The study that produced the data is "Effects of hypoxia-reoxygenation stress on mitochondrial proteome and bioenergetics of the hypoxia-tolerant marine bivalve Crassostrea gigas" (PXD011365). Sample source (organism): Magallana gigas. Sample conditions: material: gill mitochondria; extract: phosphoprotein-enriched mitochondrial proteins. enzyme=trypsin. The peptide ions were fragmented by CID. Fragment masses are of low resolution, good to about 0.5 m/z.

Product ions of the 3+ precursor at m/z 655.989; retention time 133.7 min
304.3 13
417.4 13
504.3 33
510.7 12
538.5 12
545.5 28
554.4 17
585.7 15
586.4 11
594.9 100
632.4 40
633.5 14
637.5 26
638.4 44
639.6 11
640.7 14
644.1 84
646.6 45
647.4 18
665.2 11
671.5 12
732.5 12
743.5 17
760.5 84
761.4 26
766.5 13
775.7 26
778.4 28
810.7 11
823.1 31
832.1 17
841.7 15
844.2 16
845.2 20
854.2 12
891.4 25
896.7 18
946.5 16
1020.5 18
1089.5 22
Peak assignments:
- 304.3: y2
- 417.4: y3
- 504.3: y4
- 632.4: y5
- 760.5: y6
- 946.5: y8
- 538.5: y9++
- 594.9: y10++
- 854.2: y14++
- 665.2: b5
- 778.4: b6
- 891.4: b7
- 1020.5: b8
- 510.7: b8++
- 554.4: b9++
- 775.7: b13++
- 832.1: b14++
- 896.7: b15++
- 1089.5: b9-H2O
- 545.5: b9-H2O++
- 766.5: b13-H2O++
- 823.1: b14-H2O++
- 633.5: y5 M+1
- 761.4: y6 M+1
Peptide: (+57.02)-DSNQYLLESVQQSLER
Estimated confidence: toss-up, 45%
Other candidates: none
Precursor neutral mass: 1964.945 Da